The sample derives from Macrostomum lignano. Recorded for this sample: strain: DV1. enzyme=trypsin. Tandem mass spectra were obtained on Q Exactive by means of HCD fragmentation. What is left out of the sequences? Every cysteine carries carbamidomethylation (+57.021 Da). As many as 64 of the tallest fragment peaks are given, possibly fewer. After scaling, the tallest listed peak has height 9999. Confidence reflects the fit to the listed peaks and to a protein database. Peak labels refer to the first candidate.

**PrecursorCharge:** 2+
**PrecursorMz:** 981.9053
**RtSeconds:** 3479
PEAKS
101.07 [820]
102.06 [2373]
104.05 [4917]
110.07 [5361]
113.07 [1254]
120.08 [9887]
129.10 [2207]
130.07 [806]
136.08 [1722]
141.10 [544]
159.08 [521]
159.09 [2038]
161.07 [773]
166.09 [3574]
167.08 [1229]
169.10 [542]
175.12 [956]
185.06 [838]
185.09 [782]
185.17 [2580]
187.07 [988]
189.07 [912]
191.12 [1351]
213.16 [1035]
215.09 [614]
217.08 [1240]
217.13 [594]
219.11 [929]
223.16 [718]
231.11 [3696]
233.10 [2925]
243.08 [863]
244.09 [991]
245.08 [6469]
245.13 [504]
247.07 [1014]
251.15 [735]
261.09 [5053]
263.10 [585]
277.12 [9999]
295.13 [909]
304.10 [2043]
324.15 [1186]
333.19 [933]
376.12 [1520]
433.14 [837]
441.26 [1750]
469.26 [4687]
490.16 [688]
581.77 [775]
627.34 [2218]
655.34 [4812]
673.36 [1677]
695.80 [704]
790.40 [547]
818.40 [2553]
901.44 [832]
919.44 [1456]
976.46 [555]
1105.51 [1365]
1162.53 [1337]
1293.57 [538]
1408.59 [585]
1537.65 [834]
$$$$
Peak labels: 166.09 = y1, 295.13 = y2, 219.11 = b2, 469.26 = b4, 655.34 = b5, 818.40 = b6, 919.44 = b7, 976.46 = b8, 1105.51 = b9, 1162.53 = b10, 581.77 = b10++, 1293.57 = b11, 1408.59 = b12, 1537.65 = b13, 277.12 = y2-H2O, 901.44 = b7-H2O, 695.80 = b12-H2O++, 191.12 = a2, 441.26 = a4, 627.34 = a5, 790.40 = a6, 159.08 = int. TG, 161.07 = int. GM-CO, 187.07 = int. GE, 189.07 = int. GM, 217.08 = int. DE-CO, 223.16 = int. LH-CO, 233.10 = int. EM-CO, 243.08 = int. EM-H2O, 244.09 = int. GEG, 245.08 = int. DE, 247.07 = int. MD, 251.15 = int. LH, 261.09 = int. EM, 304.10 = int. GMD, 324.15 = int. HW, 376.12 = int. MDE, 433.14 = int. EGMD, 102.06 = Imm-E, 104.05 = Imm-M, 110.07 = Imm-H, 120.08 = Imm-F, 136.08 = Imm-Y, 159.09 = Imm-W
Proposed peptide: AFLHWYTGEGMDEMEF (0.99)
PTMs: none; Formula: C90H119N19O27S2; Precursor error: -0.2 ppm; Bond coverage: 13 of 15; Neutral mass: 1961.796 Da